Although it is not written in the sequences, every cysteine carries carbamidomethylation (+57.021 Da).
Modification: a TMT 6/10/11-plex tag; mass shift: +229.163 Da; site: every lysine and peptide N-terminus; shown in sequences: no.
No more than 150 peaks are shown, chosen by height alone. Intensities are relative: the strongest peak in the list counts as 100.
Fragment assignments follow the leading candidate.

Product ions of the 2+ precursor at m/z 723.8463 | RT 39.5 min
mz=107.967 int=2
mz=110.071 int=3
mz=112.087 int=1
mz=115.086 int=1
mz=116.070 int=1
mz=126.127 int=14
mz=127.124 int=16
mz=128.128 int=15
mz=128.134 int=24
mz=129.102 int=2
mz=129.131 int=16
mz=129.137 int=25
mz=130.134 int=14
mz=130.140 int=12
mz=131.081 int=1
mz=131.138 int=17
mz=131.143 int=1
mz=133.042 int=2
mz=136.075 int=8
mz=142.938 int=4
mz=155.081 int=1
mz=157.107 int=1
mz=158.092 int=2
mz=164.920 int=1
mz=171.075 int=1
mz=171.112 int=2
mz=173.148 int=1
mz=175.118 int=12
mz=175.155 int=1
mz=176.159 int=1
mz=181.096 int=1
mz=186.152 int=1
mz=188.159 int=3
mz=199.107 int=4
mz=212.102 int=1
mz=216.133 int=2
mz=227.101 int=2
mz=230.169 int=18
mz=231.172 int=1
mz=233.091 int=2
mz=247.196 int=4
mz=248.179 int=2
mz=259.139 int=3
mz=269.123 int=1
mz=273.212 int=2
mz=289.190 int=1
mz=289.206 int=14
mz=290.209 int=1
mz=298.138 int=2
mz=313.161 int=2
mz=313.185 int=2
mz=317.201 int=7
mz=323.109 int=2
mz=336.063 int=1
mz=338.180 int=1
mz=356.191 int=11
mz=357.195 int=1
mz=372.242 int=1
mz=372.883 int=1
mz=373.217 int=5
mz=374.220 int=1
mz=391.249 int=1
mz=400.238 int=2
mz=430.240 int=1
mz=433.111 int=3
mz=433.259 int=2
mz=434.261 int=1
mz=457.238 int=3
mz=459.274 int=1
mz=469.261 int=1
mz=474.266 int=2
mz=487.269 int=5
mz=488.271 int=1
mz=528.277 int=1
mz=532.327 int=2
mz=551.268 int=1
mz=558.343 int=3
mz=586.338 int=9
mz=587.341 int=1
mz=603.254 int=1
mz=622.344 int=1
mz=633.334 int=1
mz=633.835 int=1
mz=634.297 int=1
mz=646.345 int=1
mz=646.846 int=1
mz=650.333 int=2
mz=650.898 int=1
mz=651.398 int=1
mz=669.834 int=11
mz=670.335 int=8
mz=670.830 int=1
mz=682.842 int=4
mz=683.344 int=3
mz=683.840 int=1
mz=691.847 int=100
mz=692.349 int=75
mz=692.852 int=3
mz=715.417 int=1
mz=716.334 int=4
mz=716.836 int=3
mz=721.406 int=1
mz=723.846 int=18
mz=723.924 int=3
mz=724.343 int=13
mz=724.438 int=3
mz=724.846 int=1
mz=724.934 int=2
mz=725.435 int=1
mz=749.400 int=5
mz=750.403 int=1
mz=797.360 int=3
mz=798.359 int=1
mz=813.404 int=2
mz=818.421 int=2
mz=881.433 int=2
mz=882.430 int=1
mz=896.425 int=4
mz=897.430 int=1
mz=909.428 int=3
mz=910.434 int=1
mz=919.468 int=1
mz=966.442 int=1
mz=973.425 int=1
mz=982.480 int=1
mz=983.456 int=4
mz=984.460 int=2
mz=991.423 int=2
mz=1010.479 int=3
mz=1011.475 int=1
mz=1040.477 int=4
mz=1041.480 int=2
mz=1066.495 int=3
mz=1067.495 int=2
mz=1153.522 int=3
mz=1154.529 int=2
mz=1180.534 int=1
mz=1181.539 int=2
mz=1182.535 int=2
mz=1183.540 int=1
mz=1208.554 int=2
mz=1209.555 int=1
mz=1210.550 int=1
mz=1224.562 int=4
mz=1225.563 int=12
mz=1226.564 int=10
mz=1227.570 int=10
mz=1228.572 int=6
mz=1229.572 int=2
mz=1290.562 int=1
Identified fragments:
112.087: imm. R-NH3
126.127: reporter
127.124: reporter
128.128: reporter
128.134: reporter
129.131: reporter
129.137: reporter
130.134: reporter
130.140: reporter
131.138: reporter
131.143: reporter
133.042: imm. C(cam)
136.075: imm. Y
157.107: y1-H2O
158.092: y1-NH3
175.118: y1
230.169: tag ion
231.172: tag ion iso1
259.139: y2-NH3
289.206: a1
290.209: a1 iso1
317.201: b1
356.191: y3-NH3
357.195: y3-NH3 iso1
373.217: y3
374.220: y3 iso1
400.238: b2-CH4SO
457.238: y4-NH3
474.266: y4
487.269: b3-CH4SO
488.271: b3-CH4SO iso1
551.268: b3
586.338: b4-CH4SO
587.341: b4-CH4SO iso1
622.344: a4
634.297: y5
650.333: b4
691.847: prec-CH4SO++
692.349: prec-CH4SO++ iso1
692.852: prec-CH4SO++ iso2
723.846: prec++
724.343: prec++ iso1
724.846: prec++ iso2
749.400: b5-CH4SO
750.403: b5-CH4SO iso1
797.360: y6
798.359: y6 iso1
813.404: b5
896.425: y7
897.430: y7 iso1
909.428: b6-CH4SO
910.434: b6-CH4SO iso1
973.425: b6
983.456: y8
984.460: y8 iso1
1010.479: b7-CH4SO
1011.475: b7-CH4SO iso1
1066.495: y9-CH4SO
1067.495: y9-CH4SO iso1
1153.522: b8-H2O
1154.529: b8-H2O iso1
Rank 1: SM(ox)SVYCTPTR
Confidence: 99%
Other candidates: n/a
Molecular formula: C57[13C]4H100N15[15N]O20S2 | Error: -4.5 ppm | Intensity explained: 73% | Bonds covered: 8 of 9 | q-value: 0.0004 | Observed mass: 1445.678 Da

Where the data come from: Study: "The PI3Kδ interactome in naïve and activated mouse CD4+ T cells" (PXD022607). The sample comes from Mus musculus. Conditions of this sample: material: CD4+ T cell blasts; extract: streptavidin affinity purification; mixed: p110δ-AviTag vs control pull-down, unstimulated vs TCR-stimulated. Digestion was done with trypsin. The instrument was Q Exactive Plus, and the fragmentation method was HCD.